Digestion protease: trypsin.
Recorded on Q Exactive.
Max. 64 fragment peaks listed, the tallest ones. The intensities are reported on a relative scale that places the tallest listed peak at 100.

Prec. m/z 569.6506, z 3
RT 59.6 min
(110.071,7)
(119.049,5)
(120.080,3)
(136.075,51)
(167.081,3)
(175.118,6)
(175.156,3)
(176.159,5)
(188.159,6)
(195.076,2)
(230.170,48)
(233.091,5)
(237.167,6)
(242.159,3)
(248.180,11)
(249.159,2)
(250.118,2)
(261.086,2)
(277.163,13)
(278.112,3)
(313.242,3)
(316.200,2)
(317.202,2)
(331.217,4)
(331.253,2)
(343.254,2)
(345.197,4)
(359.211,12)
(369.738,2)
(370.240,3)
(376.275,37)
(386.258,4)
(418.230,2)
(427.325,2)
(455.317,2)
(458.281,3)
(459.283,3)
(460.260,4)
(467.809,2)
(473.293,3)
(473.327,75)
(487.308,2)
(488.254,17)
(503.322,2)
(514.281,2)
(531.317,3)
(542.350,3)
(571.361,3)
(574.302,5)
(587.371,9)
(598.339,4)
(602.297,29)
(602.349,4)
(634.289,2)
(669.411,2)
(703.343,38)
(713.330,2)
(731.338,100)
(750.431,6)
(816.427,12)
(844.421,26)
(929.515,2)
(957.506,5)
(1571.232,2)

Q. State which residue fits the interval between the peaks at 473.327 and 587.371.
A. Here the gap is 114.044, a match for asparagine (N) with its residue mass of 114.043.

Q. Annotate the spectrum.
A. y1 +K(tmt) = 376.275 | y2 +P = 473.327 | y2++ = 237.167 | y3 +N = 587.371 | y4 +Y = 750.431 | b1 +(tmt)-E = 359.211 | b2 +E = 488.254 | b3 +N = 602.297 | b4 +E = 731.338 | b5 +I = 844.421 | b6 +I = 957.506 | y2-H2O = 455.317 | b4-H2O = 713.330 | a1 = 331.217 | a2 = 460.260 | a3 = 574.302 | a4 = 703.343 | a5 = 816.427 | a6 = 929.515 | internal YN-CO = 250.118 | internal YN = 278.112 | Imm-Y = 136.075 | intact tag = 230.170

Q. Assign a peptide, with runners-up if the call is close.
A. {"(tmt)-EENEIIYNPK(tmt)": "99%"}